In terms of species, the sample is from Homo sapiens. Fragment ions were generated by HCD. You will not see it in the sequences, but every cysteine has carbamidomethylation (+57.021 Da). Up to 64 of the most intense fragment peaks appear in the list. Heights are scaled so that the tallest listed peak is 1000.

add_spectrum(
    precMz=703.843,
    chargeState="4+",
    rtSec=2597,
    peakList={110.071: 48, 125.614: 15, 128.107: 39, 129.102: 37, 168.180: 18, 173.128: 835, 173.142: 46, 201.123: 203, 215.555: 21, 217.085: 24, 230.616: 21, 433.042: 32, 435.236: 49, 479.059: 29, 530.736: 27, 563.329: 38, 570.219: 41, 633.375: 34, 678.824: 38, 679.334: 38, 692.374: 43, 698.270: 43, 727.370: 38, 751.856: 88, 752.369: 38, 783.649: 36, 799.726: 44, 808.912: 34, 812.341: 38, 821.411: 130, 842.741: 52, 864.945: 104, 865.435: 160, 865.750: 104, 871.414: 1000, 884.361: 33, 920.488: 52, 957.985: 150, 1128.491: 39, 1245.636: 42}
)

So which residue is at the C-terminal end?
R (arginine).

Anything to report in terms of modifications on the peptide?
The answer is no.

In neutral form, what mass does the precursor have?
2811.343 Da, where the mass equals 4 times (m/z − 1.00728).

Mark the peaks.
mz,ion
110.071,Imm-H
173.128,a2
201.123,b2
435.236,y3
563.329,y4
678.824,y11-NH3++
692.374,y5
727.370,y17+++
751.856,y12++
821.411,y6
864.945,y14++
871.414,y21+++
920.488,y7
957.985,y15++
1245.636,y10

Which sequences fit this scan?
TVSESEHQWLLEQTSHVEEKPYR (99%)

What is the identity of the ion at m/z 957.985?
m/z: 957.985 | Ion: y15++ | Description: the last 15 residues (WLLEQTSHVEEKPYR), charge 2+